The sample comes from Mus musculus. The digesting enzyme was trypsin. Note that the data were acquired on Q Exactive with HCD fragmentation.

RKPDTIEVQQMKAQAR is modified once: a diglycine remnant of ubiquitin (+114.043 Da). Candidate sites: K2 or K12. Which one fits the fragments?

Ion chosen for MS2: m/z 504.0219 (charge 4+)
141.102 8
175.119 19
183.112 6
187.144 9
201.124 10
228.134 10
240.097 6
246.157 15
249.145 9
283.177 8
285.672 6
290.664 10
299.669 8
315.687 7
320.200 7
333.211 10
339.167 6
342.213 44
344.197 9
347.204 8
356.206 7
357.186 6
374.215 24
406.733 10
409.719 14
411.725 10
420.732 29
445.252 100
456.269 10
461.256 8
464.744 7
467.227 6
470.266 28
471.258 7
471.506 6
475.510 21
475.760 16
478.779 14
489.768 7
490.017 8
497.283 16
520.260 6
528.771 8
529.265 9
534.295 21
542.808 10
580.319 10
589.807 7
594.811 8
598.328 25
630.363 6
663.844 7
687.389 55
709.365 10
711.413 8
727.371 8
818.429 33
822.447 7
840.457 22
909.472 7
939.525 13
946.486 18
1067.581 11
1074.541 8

A fit to b7++ at 420.732, y5+ at 687.389 and y6+ at 818.429 is obtained with K12 and not with K2. The modified residue is K12: RKPDTIEVQQMK(gg)AQAR.

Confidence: near certain, 99%
Annotated peaks: 445.25 (y4+) | 687.39 (y5+) | 818.43 (y6+) | 420.73 (b7++) | 470.27 (b8++) | 598.33 (b5+) | 374.22 (y3+) | 840.46 (b7+) | 534.30 (b9++) | 175.12 (y1+) | 946.49 (y7+) | 497.28 (b4+) | 246.16 (y2+) | 409.72 (y6++) | 939.53 (b8+) | 1067.58 (b9+) | 411.73 (b7-H2O++) | 580.32 (b5-H2O+) | 290.66 (b5-H2O++) | 228.13 (internal-VQ) | 249.15 (b4++) | 529.27 (y8-NH3++) | 344.20 (y5++) | 711.41 (b6+) | 461.26 (b8-H2O++) | 299.67 (b5++) | 347.20 (b6-H2O++) | 1074.54 (y8+) | 356.21 (y3-H2O+) | 589.81 (b10-NH3++) | 822.45 (b7-H2O+) | 663.84 (b11++) | 357.19 (y3-NH3+)